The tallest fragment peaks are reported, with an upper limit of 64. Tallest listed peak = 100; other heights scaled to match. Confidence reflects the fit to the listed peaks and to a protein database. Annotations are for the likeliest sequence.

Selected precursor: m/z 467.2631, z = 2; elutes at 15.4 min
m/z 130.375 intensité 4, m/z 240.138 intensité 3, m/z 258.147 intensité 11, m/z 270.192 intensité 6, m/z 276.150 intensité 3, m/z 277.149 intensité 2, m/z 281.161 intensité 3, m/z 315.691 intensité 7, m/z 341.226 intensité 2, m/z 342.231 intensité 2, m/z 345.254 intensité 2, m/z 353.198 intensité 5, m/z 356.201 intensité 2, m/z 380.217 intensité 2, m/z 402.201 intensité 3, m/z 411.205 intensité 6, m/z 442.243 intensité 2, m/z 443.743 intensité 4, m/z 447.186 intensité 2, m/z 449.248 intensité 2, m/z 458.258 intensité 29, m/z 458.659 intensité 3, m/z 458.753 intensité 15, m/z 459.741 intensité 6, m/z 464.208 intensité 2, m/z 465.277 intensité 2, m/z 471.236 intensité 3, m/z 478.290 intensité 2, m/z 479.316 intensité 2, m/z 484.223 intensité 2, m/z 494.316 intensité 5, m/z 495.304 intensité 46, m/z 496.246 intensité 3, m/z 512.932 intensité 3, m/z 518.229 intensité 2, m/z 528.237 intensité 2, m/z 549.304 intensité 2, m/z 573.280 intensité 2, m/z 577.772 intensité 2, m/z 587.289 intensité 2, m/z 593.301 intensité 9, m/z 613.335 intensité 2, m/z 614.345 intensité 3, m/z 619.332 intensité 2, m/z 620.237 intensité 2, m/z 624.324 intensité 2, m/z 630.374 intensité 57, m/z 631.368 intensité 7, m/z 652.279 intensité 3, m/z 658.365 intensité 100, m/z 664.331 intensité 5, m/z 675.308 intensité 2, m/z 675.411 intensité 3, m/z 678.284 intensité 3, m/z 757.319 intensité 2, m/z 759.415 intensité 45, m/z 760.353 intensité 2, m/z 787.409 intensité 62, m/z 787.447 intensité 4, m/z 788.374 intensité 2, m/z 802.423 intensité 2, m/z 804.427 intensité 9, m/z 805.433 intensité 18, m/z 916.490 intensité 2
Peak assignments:
- y2, 276.150
- y4, 496.246
- y5, 593.301
- y6, 664.331
- b2, 270.192
- b3, 341.226
- b5, 495.304
- b6, 658.365
- b7, 787.409
- y2-H2O, 258.147
- y7-H2O, 802.423
- y7-NH3++, 402.201
- a6, 630.374
- a7, 759.415
- precursor-H2O++, 458.258
- precursor-NH3++, 458.753
- internal PGYE, 447.186
Interpretation: LRAPGYEK
Estimated probability: 0.99
PTMs: none
Calculated monoisotopic mass: 932.5080 Da
Error: +3.9 ppm
Cleavages seen: 6 of 7
Protein match: Complement factor B (CFB, P81187)
Protein positions: 661-668
Measured neutral mass: 932.512 Da

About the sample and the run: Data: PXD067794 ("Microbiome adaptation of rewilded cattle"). Material from Bos taurus was analysed. The sample: material: feces; setting: rewilded free-ranging herd, forest and coastal foraging; extract: microbial cell protein, in-gel tryptic digest. Proteins were subjected to digestion with trypsin. Data acquired on timsTOF Pro.